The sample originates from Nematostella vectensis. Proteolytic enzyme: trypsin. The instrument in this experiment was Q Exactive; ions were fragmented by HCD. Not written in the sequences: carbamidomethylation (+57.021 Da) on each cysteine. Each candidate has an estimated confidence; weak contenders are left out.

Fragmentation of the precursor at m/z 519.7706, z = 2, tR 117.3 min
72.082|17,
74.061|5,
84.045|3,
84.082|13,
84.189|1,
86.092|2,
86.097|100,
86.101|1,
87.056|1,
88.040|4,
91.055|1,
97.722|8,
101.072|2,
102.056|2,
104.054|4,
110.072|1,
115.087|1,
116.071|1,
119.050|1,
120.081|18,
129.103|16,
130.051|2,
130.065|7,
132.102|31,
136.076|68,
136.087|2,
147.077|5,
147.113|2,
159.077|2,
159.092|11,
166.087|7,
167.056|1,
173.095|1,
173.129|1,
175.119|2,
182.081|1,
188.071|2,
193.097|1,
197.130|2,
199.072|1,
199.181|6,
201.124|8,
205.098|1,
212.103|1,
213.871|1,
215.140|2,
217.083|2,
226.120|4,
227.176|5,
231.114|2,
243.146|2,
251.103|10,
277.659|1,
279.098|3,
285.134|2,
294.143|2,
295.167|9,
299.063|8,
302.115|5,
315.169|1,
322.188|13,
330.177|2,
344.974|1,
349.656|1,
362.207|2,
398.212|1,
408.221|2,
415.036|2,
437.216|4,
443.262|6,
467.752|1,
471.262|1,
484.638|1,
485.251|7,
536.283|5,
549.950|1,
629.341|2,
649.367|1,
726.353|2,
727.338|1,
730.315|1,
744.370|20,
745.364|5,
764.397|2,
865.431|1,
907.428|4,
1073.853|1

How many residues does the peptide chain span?
8 residues in total.

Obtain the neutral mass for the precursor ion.
A neutral mass of 1037.527 Da follows from (m/z − 1.00728) × 2.

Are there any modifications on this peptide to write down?
No, none.

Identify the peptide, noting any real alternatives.
KNSIWDYL (98%)

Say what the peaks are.
ion	m/z
immonium L/I	86.097
immonium Y	136.076
y_1	132.102
b_6	744.370
immonium K-NH3	84.082
immonium W	159.092
DY-CO internal	251.103
y_2	295.167
SI internal	201.124
b_4	443.262
WD internal	302.115
immonium D	88.040
b_7	907.428
b_2-NH3	226.120
DY internal	279.098
b_5	629.341
b_2	243.146
b_3	330.177
b_6-H2O	726.353
immonium N	87.056
b_6-NH3	727.338
NSI internal	315.169
SI-CO internal	173.129